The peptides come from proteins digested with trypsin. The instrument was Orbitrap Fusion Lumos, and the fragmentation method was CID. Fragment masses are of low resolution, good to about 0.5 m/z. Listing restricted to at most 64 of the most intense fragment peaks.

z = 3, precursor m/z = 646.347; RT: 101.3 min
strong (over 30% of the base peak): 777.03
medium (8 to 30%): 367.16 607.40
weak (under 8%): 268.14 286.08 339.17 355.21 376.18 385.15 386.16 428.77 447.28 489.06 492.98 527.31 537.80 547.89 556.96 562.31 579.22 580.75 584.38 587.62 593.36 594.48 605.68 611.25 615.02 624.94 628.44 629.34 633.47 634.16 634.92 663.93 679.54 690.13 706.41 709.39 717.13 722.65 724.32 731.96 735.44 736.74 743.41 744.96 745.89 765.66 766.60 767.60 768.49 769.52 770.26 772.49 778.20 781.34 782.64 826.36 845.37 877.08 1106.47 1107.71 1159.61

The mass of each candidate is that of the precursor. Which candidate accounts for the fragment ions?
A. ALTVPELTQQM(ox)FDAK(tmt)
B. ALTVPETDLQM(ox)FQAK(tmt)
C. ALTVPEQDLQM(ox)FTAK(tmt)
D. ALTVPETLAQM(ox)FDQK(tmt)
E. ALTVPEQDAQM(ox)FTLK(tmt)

A, namely ALTVPELTQQM(ox)FDAK(tmt).

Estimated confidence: almost certain
Peak labels: 777.03 (y11++) | 607.40 (y8++) | 367.16 (b4-H2O) | 376.18 (y1) | 447.28 (y2) | 268.14 (b3-H2O) | 385.15 (b4) | 556.96 (y7++) | 724.32 (b7) | 663.93 (y9++) | 706.41 (b7-H2O) | 709.39 (y4) | 562.31 (y3) | 781.34 (b14++) | 877.08 (y13++) | 745.89 (b13++) | 428.77 (y5++) | 286.08 (b3) | 386.16 (b4 13C)